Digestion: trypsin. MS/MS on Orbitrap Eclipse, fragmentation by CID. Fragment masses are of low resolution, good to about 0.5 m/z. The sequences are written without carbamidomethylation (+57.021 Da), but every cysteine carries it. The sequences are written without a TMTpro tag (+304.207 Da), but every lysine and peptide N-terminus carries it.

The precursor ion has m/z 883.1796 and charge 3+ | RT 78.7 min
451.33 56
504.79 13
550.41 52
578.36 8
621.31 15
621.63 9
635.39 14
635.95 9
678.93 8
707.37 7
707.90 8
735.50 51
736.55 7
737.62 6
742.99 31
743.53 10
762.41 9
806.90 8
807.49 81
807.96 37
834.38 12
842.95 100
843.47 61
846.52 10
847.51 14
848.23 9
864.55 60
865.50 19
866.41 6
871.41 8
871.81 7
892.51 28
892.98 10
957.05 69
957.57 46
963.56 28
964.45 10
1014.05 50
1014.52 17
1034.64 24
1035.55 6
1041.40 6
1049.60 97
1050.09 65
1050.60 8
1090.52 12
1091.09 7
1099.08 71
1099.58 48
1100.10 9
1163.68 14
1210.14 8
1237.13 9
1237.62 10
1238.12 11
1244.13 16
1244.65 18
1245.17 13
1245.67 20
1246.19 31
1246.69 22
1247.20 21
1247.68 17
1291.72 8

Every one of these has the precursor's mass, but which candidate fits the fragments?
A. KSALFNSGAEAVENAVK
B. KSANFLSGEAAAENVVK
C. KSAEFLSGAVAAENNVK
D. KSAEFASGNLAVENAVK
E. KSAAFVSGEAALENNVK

A (KSALFNSGAEAVENAVK).

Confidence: very strong
Ion assignments: 451.33 = y1; 504.79 = b4^2; 550.41 = y2; 578.36 = b5^2; 621.31 = y3; 635.39 = b6^2; 678.93 = b7^2; 707.90 = b8^2; 735.50 = y4; 736.55 = y4 isotope; 742.99 = b9^2; 807.49 = b10^2; 842.95 = b11^2; 846.52 = y5-H2O; 847.51 = y5-NH3; 864.55 = y5; 865.50 = y5 isotope; 892.51 = b12^2; 957.05 = b13^2; 963.56 = y6; 964.45 = y6 isotope; 1014.05 = b14^2; 1034.64 = y7; 1035.55 = y7 isotope; 1049.60 = b15^2; 1099.08 = b16^2; 1163.68 = y8; 1291.72 = y10